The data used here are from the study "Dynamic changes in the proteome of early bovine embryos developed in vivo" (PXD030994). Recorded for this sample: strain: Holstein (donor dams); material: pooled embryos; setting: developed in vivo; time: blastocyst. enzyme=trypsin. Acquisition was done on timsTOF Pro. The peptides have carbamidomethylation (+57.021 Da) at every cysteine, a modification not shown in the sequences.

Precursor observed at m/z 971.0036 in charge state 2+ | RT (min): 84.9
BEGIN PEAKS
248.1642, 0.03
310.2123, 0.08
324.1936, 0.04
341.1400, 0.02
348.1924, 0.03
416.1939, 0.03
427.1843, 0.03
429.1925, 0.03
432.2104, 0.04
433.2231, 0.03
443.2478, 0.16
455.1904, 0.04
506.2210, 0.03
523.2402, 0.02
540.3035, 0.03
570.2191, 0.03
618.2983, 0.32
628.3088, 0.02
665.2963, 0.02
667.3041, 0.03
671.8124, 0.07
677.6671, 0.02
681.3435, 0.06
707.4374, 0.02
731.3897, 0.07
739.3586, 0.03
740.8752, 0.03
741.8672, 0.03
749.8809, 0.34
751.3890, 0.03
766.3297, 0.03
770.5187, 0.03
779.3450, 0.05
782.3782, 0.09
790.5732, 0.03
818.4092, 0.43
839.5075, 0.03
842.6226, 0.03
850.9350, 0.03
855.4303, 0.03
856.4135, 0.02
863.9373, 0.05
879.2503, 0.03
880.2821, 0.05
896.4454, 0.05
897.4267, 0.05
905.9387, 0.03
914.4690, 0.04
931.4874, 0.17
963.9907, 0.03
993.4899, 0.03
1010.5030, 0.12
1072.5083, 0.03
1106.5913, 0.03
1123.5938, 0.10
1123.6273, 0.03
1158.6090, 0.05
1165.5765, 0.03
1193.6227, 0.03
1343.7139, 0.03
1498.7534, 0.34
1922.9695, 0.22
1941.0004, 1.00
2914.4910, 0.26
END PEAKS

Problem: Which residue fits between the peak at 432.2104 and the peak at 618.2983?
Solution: Observed 186.0879, residue mass 186.0793, matched to tryptophan (W).

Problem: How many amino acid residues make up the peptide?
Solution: The peptide has 17 residues.

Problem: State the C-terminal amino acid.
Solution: K, that is, lysine.

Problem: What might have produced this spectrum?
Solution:
#1 ITIDPENNLISIWNNGK (0.99)

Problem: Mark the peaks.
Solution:
  310.2123 b3-H2O+
  432.2104 y4+
  443.2478 b4+
  540.3035 b5+
  618.2983 y5+
  731.3897 y6+
  740.8752 y13-H2O++
  749.8809 y13++
  818.4092 y7+
  855.4303 y15-NH3++
  863.9373 y15++
  897.4267 b8+
  905.9387 y16-NH3++
  914.4690 y16++
  931.4874 y8+
  993.4899 b9-NH3+
  1010.5030 b9+
  1123.5938 b10+
  1158.6090 y10+
  1498.7534 y13+
  1941.0004 precursor+

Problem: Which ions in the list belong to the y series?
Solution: y4, y5, y6, y7, y8, y10, y13, y15 and y16.

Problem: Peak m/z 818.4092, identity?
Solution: At m/z 818.4092: y7+, corresponding to the last 7 residues (SIWNNGK), charge 1+.

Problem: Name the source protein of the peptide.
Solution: DNA topoisomerase 2 (TOP2A, F1MDU7), residues 107 to 123.